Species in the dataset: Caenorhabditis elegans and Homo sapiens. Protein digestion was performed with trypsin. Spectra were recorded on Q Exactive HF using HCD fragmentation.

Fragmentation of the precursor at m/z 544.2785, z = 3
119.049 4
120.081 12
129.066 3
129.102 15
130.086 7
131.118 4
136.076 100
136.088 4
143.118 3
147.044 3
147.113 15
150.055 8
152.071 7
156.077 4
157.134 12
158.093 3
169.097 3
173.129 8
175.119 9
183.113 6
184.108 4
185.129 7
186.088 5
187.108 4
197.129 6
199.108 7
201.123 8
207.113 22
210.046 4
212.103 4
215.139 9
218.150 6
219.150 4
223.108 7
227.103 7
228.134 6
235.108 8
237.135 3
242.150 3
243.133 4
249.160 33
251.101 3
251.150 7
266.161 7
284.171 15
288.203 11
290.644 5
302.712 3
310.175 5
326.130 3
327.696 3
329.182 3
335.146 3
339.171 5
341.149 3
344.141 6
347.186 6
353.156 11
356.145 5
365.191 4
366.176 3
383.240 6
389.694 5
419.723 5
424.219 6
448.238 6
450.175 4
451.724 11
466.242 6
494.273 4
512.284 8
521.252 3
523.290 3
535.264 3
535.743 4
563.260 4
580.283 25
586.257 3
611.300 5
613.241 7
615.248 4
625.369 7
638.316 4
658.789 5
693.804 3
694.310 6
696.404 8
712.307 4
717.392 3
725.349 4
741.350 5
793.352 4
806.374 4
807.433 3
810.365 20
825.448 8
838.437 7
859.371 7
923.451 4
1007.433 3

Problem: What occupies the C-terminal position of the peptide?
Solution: Lysine, i.e. K.

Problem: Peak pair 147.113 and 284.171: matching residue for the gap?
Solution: The two peaks differ by 137.058; this matches histidine (H), residue mass 137.059.

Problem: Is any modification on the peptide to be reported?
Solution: No, none to report.

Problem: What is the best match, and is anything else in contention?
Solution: SQHINPEEAIEVHK [99%]

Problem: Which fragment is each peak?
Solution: 147.113 is y1, 284.171 is y2, 383.240 is y3, 512.284 is y4, 625.369 is y5, 696.404 is y6, 825.448 is y7, 353.156 is b3, 466.242 is b4, 580.283 is b5, 290.644 is b5(2+), 339.171 is b6(2+), 806.374 is b7, 129.102 is y1-18, 130.086 is y1-17, 266.161 is y2-18, 494.273 is y4-18, 807.433 is y7-18, 335.146 is b3-18, 563.260 is b5-17, 341.149 is internal-NPE, 356.145 is internal-PEE, 365.191 is internal-HIN, 366.176 is internal-EVH

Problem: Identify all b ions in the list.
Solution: b3, b4, b5, b6 and b7.